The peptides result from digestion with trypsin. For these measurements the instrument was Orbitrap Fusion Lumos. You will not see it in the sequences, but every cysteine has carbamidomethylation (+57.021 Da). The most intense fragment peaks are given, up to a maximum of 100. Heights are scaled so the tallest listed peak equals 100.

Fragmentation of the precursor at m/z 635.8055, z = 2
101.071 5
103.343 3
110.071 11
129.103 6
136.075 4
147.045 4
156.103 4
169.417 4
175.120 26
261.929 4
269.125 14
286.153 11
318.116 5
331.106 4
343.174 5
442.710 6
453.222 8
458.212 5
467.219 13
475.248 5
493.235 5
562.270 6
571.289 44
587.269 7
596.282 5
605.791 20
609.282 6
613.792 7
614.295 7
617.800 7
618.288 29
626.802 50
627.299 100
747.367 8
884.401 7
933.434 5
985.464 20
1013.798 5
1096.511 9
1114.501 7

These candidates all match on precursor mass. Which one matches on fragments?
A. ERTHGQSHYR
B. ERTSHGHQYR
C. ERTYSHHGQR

The answer is ERTHGQSHYR, option A. b and y ions matched in the spectrum: 13 for A, 10 for B and 8 for C.

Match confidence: 0.99
Peak labels: 175.120 y1 +R, 475.248 y3 +HY, 562.270 y4 +S, 747.367 y6 +GQ, 884.401 y7 +H, 442.710 y7^2, 985.464 y8 +T, 493.235 y8^2, 571.289 y9^2 +R, 286.153 b2 +ER, 933.434 b8, 467.219 b8^2, 1096.511 b9 +Y, 458.212 y3-NH3, 269.125 b2-NH3, 626.802 precursor-H2O^2, 627.299 precursor-NH3^2, 101.071 imm(Q), 110.071 imm(H), 136.075 imm(Y)